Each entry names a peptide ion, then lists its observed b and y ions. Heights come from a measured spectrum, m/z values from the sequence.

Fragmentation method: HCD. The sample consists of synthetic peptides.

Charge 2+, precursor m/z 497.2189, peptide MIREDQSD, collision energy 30
x:134.045, I:44, label:y1
x:221.077, I:72, label:y2
x:245.132, I:10, label:b2
x:323.155, I:6, label:b5^2
x:387.184, I:10, label:b6^2
x:401.233, I:14, label:b3
x:430.700, I:11, label:b7^2
x:530.276, I:8, label:b4
x:645.302, I:62, label:b5
x:749.306, I:31, label:y6
x:773.361, I:100, label:b6
x:860.393, I:15, label:b7
x:862.390, I:12, label:y7

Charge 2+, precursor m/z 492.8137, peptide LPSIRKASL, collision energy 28
x:132.102, I:2, label:y1
x:211.144, I:4, label:b2
x:219.134, I:3, label:y2
x:383.750, I:3, label:b7^2
x:387.745, I:4, label:y7^2
x:418.266, I:2, label:y4
x:427.266, I:10, label:b8^2
x:436.272, I:100, label:y8^2
x:574.367, I:2, label:y5
x:687.451, I:2, label:y6
x:695.456, I:1, label:b6
x:766.493, I:2, label:b7
x:774.483, I:21, label:y7
x:853.525, I:1, label:b8
x:871.536, I:17, label:y8

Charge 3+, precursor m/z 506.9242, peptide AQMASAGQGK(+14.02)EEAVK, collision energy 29
x:147.113, I:6, label:y1
x:200.103, I:25, label:b2
x:246.181, I:2, label:y2
x:317.218, I:2, label:y3
x:331.143, I:3, label:b3
x:446.261, I:1, label:y4
x:480.261, I:4, label:y9^2
x:515.780, I:7, label:y10^2
x:559.296, I:23, label:y11^2
x:594.815, I:42, label:y12^2
x:660.335, I:100, label:y13^2
x:724.364, I:1, label:y14^2
x:774.436, I:2, label:y7
x:959.516, I:3, label:y9
x:1030.553, I:1, label:y10
x:1117.585, I:2, label:y11

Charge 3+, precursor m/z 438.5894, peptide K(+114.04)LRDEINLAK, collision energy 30
x:147.113, I:97, label:y1
x:218.150, I:64, label:y2
x:331.234, I:23, label:y3
x:435.246, I:25, label:b6^2
x:445.277, I:80, label:y4
x:479.769, I:69, label:y8^2
x:492.267, I:33, label:b7^2
x:536.311, I:100, label:y9^2
x:558.361, I:27, label:y5
x:687.404, I:9, label:y6
x:756.400, I:12, label:b5
x:869.484, I:24, label:b6
x:983.527, I:19, label:b7

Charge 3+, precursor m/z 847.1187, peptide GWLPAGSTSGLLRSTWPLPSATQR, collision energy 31
x:159.092, I:12, label:immonium W
x:175.119, I:14, label:y1
x:244.108, I:79, label:b2
x:330.177, I:7, label:y6^2
x:357.192, I:8, label:b3
x:475.262, I:3, label:y4
x:562.294, I:3, label:y5
x:659.347, I:28, label:y6
x:756.918, I:3, label:y13^2
x:772.431, I:4, label:y7
x:813.460, I:3, label:y14^2
x:841.970, I:4, label:y15^2
x:869.484, I:22, label:y8
x:885.487, I:12, label:y16^2
x:936.010, I:9, label:y17^2
x:979.526, I:12, label:y18^2
x:1008.037, I:32, label:y19^2
x:1027.521, I:3, label:b11
x:1043.556, I:26, label:y20^2
x:1055.563, I:4, label:y9
x:1092.082, I:100, label:y21^2
x:1140.605, I:3, label:b12
x:1148.624, I:7, label:y22^2
x:1156.611, I:4, label:y10

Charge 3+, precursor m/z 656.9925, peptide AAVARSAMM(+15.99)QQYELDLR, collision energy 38
x:143.081, I:11, label:b2
x:175.119, I:21, label:y1
x:242.150, I:6, label:b3
x:288.203, I:100, label:y2
x:403.230, I:7, label:y3
x:453.220, I:1, label:b9^2
x:469.288, I:5, label:b5
x:516.314, I:12, label:y4
x:517.250, I:2, label:b10^2
x:556.320, I:5, label:b6
x:627.357, I:17, label:b7
x:645.357, I:17, label:y5
x:758.398, I:28, label:b8
x:808.420, I:31, label:y6
x:905.433, I:8, label:b9
x:936.479, I:7, label:y7
x:1033.492, I:2, label:b10
x:1064.537, I:4, label:y8